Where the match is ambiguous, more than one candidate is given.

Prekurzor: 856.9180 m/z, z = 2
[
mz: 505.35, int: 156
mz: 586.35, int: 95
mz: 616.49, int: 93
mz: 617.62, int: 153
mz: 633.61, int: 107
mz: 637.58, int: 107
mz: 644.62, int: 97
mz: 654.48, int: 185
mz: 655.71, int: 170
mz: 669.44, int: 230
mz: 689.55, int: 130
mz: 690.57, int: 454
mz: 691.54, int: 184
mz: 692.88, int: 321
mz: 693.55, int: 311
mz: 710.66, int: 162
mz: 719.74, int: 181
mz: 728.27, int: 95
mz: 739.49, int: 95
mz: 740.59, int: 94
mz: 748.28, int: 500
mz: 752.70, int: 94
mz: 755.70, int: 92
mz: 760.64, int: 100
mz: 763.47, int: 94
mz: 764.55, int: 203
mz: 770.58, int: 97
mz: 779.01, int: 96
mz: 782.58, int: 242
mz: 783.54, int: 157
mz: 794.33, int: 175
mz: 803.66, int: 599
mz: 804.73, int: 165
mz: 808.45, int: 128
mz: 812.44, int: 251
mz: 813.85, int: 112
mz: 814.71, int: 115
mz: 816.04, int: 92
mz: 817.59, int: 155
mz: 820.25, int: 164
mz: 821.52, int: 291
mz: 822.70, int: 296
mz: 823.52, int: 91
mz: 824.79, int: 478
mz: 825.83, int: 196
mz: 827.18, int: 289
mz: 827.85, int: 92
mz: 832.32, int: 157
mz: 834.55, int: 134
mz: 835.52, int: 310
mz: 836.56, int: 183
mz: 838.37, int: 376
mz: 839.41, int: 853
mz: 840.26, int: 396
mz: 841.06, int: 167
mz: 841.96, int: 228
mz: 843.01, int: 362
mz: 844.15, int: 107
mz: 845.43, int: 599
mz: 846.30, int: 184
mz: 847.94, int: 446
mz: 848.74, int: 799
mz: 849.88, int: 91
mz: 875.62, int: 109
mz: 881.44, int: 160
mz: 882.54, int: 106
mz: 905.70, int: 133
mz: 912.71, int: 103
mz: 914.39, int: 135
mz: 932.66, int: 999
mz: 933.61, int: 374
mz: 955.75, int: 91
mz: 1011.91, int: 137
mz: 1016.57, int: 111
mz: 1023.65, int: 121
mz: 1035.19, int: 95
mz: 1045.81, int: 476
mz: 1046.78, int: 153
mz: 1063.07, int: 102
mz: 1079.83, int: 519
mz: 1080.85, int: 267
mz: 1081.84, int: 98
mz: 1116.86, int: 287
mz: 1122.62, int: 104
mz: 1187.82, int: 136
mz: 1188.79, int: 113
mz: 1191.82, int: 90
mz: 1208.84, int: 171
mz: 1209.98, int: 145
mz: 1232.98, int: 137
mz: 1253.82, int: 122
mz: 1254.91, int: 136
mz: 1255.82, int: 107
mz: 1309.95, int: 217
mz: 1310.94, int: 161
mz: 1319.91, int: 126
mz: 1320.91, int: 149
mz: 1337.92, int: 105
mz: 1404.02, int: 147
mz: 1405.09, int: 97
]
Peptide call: AFGQTEFELGKENSR
Probability: 99%
Competing matches: none in contention
Formula: C74H113N21O26
Precursor error: +2.8 ppm
Share of listed intensity explained: 27%
Explained peaks:
y8: 932.66
y7: 803.66
y9: 1079.83
y13^2: 748.28
y6: 690.57
parent-H2O^2: 847.94
y8+i: 933.61
y9+i: 1080.85
b7-NH3: 764.55
y6+i: 691.54
y12^2: 719.74
y10 or b11: 1208.84
y7+i: 804.73
y4 or b5: 505.35
b9: 1023.65
y5: 633.61
b12: 1337.92
b6-H2O or y5-NH3: 616.49

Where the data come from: Sample origin: Selaginella moellendorffii. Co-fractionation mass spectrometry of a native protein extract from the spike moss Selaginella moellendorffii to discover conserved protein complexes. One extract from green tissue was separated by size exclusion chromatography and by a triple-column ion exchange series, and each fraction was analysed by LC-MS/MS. Digested with trypsin. Acquired on Orbitrap Fusion Lumos. The fragment scans are low resolution (about ±0.5 m/z).